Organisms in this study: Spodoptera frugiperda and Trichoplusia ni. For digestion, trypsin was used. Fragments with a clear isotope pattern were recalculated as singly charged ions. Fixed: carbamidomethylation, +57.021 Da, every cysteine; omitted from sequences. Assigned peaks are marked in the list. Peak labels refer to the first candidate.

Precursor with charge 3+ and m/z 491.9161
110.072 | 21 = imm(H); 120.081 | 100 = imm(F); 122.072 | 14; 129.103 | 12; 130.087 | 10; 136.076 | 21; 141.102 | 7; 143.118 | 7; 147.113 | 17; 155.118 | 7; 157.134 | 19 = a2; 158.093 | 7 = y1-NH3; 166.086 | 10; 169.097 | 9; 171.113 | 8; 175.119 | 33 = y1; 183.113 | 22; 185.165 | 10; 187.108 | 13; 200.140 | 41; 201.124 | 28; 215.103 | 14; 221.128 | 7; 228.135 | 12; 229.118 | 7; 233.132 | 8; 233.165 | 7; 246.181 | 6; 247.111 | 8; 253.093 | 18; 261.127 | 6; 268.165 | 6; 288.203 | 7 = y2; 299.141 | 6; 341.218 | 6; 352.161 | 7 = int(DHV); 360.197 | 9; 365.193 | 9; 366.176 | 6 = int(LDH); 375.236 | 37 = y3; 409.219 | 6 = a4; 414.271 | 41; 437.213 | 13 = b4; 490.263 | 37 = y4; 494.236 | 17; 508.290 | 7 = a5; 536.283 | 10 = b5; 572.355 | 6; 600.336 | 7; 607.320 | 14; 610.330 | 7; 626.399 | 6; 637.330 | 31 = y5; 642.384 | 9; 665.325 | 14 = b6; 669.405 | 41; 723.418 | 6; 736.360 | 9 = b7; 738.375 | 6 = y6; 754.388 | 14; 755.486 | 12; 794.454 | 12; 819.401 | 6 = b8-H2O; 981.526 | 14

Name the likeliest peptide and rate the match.
1. ALDHVEATFDSLR, 0.99